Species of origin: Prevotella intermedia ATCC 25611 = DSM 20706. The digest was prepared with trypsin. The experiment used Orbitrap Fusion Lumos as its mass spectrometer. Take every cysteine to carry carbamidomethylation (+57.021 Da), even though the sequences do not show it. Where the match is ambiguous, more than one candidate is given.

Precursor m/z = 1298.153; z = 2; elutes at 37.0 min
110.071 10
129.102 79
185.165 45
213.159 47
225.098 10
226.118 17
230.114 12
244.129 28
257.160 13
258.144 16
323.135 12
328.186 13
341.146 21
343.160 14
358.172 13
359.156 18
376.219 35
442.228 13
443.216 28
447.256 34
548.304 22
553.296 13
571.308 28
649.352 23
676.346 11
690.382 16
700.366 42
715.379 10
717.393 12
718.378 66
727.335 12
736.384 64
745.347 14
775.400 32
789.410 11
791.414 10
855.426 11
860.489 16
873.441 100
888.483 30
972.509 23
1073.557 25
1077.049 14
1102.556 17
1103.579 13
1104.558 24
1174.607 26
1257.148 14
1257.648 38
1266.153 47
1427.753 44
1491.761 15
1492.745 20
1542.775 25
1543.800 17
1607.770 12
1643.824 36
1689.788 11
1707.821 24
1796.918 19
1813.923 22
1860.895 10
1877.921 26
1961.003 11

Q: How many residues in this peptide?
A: 24 residues long.

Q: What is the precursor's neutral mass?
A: Result 2594.291 Da; calc: (m/z − 1.00728) × 2.

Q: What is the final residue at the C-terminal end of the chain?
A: Lysine (K).

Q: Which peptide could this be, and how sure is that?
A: VLN[+0.9840]DKFGITDGLM[+15.9949]TTVHSTTATQK, confident, 99%

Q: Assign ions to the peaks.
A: {"110.071": "H immonium", "129.102": "y(1)-H2O+", "185.165": "a(2)+", "213.159": "b(2)+", "225.098": "HS internal", "230.114": "TQ internal", "244.129": "DK internal", "257.160": "y(2)-H2O+", "258.144": "y(2)-NH3+", "328.186": "b(3)+", "359.156": "N[+0.9840]DK internal", "376.219": "y(3)+", "443.216": "b(4)+", "447.256": "y(4)+", "548.304": "y(5)+", "553.296": "b(5)-H2O+", "571.308": "b(5)+", "649.352": "y(6)+", "690.382": "a(6)+", "700.366": "b(6)-H2O+", "718.378": "b(6)+", "736.384": "y(7)+", "775.400": "b(7)+", "855.426": "y(8)-H2O+", "860.489": "a(8)+", "873.441": "y(8)+", "888.483": "b(8)+", "972.509": "y(9)+", "1073.557": "y(10)+", "1077.049": "y(20)++", "1104.558": "b(10)+", "1174.607": "y(11)+", "1257.648": "y(12)-CH4SO+", "1266.153": "p-CH4SO++", "1427.753": "y(14)-CH4SO+", "1542.775": "y(15)-CH4SO+", "1643.824": "y(16)-CH4SO+", "1707.821": "y(16)+", "1813.923": "y(18)-CH4SO+", "1860.895": "y(18)-NH3+", "1877.921": "y(18)+", "1961.003": "y(19)-CH4SO+"}

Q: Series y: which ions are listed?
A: y3, y4, y5, y6, y7, y8, y9, y10, y11, y16, y18 and y20.

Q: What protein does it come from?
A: Glyceraldehyde-3-phosphate dehydrogenase (gap, A0A0S3UIF6), residues 166 to 189; the same sequence is also encoded elsewhere (other genes: 1).

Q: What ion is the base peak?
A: The peak at m/z 873.441 is y(8)+: the last 8 residues (HSTTATQK), charge 1+.

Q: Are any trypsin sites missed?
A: missed=1; after K5.